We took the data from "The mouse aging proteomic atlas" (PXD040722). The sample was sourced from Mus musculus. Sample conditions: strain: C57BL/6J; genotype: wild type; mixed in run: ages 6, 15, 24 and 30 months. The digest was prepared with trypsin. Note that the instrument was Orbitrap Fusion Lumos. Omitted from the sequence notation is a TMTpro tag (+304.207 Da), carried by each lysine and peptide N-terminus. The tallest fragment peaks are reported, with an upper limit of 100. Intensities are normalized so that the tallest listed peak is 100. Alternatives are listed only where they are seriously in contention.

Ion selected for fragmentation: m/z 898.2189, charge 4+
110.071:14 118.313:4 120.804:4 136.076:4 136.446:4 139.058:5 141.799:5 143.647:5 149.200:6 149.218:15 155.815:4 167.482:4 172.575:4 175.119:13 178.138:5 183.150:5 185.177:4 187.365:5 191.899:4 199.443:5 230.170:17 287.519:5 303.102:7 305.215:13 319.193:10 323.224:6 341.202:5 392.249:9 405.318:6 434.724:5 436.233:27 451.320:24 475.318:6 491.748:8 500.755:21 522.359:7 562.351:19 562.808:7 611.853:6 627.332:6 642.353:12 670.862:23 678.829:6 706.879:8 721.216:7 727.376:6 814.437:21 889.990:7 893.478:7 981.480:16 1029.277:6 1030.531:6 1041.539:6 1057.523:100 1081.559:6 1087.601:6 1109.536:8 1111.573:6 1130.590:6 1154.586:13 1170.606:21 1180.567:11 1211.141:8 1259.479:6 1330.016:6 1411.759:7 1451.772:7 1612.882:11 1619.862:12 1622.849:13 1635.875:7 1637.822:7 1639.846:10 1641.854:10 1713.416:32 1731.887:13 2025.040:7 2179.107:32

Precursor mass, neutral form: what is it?
The calculation (m/z − 1.00728) × 4 returns 3588.846 Da.

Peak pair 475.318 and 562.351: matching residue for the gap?
Peak-to-peak difference 87.033; matches serine (S), residue mass 87.032.

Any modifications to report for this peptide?
No, none to report.

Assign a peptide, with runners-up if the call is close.
GLSHDGEGLLGAPGPEADKAQGPEGFFTAR
Confidence: 0.99

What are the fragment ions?
1057.523  b8
2179.107  y18
436.233  b6++
670.862  b11++
814.437  b5
1170.606  b9
500.755  b7++
562.351  b3
981.480  y9
110.071  Imm-H
175.119  y1
305.215  tag ion
642.353  b10++
1612.882  y12
1180.567  y11
1109.536  y10
491.748  b7-H2O++
1411.759  b12
2025.040  y16
1041.539  y17++
475.318  b2
341.202  b4-H2O++